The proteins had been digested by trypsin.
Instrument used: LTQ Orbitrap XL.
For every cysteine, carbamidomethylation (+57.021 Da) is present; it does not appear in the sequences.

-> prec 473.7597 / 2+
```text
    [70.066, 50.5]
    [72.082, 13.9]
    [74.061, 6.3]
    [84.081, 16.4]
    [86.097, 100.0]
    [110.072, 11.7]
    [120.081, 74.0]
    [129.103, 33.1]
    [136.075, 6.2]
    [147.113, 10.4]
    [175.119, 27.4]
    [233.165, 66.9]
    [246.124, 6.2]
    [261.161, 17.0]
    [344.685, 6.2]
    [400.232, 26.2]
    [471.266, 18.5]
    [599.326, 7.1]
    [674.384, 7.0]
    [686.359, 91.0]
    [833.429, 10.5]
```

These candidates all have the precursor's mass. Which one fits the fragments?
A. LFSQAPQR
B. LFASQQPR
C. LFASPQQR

Answer: A

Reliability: very high, 99%
Ion assignments:
* 86.097 = Imm-L/I
* 686.359 = y6
* 120.081 = Imm-F
* 233.165 = a2
* 70.066 = Imm-P
* 175.119 = y1
* 400.232 = y3
* 471.266 = y4
* 261.161 = b2
* 833.429 = y7
* 599.326 = y5